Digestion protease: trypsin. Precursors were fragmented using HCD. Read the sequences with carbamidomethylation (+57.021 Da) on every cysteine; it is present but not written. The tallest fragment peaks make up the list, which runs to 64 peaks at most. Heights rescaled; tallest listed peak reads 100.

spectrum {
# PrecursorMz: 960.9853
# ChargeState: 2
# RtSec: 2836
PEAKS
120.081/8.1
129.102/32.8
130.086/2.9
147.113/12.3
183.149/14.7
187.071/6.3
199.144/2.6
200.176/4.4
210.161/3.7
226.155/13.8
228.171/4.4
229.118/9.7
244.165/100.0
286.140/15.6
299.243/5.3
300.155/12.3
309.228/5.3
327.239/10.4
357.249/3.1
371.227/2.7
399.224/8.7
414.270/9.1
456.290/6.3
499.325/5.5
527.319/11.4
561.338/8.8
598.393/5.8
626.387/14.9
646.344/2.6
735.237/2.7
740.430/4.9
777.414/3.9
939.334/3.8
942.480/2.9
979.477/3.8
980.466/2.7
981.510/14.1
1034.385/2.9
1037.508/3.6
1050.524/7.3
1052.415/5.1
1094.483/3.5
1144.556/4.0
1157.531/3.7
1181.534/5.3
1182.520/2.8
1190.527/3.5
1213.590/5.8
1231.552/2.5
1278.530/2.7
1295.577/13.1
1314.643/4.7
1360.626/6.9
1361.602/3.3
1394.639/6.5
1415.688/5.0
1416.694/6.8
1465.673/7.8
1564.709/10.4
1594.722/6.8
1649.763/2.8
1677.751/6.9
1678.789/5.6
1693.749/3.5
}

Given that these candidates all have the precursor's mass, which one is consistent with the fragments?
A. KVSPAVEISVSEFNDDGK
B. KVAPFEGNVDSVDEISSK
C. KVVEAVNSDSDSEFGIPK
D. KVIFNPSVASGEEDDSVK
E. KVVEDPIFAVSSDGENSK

C fits best. In terms of matched b and y ions, the counts are 2 for A, 4 for B, 21 for C, 2 for D and 6 for E.

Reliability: 99%
Identified fragments:
120.081,immonium F
129.102,y(1)-H2O
130.086,y(1)-NH3
147.113,y(1)
199.144,int. VV
200.176,a(2)
210.161,b(2)-H2O
226.155,y(2)-H2O
228.171,b(2)
229.118,int. VE
244.165,y(2)
299.243,a(3)
300.155,int. VEA
309.228,b(3)-H2O
327.239,b(3)
357.249,y(3)
399.224,int. VVEA
414.270,y(4)
499.325,a(5)
527.319,b(5)
561.338,y(5)
598.393,a(6)
626.387,b(6)
740.430,b(7)
777.414,y(7)
942.480,b(9)
979.477,y(9)
1144.556,b(11)
1181.534,y(11)
1278.530,y(12)-NH3
1295.577,y(12)
1360.626,b(13)
1394.639,y(13)
1465.673,y(14)
1564.709,b(15)
1594.722,y(15)